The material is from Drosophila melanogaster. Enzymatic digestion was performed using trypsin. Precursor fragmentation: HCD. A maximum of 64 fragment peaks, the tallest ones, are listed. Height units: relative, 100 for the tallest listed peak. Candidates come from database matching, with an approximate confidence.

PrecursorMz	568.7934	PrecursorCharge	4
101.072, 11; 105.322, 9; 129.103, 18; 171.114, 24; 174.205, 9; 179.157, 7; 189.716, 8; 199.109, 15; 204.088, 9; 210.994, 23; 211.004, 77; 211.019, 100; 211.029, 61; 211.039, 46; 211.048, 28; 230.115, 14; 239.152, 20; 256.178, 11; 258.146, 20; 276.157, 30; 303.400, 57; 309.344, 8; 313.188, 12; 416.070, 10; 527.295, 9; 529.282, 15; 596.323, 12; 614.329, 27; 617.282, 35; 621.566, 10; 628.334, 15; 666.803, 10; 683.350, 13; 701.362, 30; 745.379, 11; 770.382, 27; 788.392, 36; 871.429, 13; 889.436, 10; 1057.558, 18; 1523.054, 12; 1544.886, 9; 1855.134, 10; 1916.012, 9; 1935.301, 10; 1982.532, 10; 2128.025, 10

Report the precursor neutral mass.
Result 2271.144 Da; calc: (m/z − 1.00728) × 4.

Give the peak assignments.
imm(Q) at 101.072 | y(1)-H2O+ at 129.103 | b(2)-NH3+ at 239.152 | b(2)+ at 256.178 | y(2)-H2O+ at 258.146 | y(2)+ at 276.157 | int. PSK at 313.188 | b(5)+ at 527.295 | y(9)++ at 529.282 | b(6)-H2O+ at 596.323 | b(6)+ at 614.329 | y(5)+ at 617.282 | y(11)++ at 628.334 | b(7)-H2O+ at 683.350 | b(7)+ at 701.362 | y(6)+ at 745.379 | b(8)-H2O+ at 770.382 | b(8)+ at 788.392 | b(9)-H2O+ at 871.429 | b(9)+ at 889.436 | y(9)+ at 1057.558

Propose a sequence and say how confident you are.
VRPSSSSSTQPTPSKKPEDEK [firm]

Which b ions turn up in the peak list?
b2, b5, b6, b7, b8 and b9.

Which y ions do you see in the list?
y2, y5, y6, y9 and y11.

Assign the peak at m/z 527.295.
m/z 527.295 is labelled b(5)+, which refers to the first 5 residues (VRPSS), charge 1+.

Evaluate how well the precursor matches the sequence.
The m/z should be 568.7908 in theory, so the error is +4.5 ppm.